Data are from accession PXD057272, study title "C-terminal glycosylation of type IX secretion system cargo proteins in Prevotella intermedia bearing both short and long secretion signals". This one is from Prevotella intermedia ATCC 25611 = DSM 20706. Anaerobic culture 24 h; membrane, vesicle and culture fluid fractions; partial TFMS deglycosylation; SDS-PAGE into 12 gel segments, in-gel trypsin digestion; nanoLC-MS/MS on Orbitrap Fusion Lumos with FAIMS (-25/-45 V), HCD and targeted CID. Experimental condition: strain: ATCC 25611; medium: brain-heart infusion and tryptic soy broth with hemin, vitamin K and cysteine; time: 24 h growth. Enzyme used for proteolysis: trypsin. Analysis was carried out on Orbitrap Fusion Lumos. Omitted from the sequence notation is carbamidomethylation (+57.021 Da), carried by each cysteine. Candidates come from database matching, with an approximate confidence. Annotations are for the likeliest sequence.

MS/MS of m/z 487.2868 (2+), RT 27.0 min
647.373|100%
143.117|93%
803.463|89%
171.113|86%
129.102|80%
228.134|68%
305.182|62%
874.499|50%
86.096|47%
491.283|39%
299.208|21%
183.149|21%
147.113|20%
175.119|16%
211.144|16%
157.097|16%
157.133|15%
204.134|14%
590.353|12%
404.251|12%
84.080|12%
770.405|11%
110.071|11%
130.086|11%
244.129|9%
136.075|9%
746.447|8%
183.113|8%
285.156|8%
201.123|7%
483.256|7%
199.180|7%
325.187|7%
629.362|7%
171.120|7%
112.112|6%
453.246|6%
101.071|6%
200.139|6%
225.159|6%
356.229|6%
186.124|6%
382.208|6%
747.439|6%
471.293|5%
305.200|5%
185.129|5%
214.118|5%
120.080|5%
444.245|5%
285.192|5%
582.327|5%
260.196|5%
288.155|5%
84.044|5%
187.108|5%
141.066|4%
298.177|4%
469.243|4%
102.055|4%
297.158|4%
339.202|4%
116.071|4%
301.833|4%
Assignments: 147.11: y1 +K | 204.13: y2 +G | 305.18: y3 +T | 404.25: y4 +V | 491.28: y5 +S | 590.35: y6 +V | 647.37: y7 +G | 746.45: y8 +V | 803.46: y9 +G | 874.50: y10 +A | 171.11: b2 +VA | 228.13: b3 +G | 129.10: y1-H2O | 130.09: y1-NH3 | 186.12: y2-H2O | 187.11: y2-NH3 | 288.16: y3-NH3 | 629.36: y7-H2O | 143.12: a2 | 200.14: a3 | 157.10: int(GV) | 183.11: int(VT-H2O) | 201.12: int(VT) | 214.12: int(GVG) | 244.13: int(GVS) | 285.16: int(AGVG) | 84.08: imm K-NH3
Sequences that fit:
* VAGVGVSVTGK - 99%
Molecular formula: C42H76N12O14
Explained intensity: 73%
Residues whose order the peaks leave open: none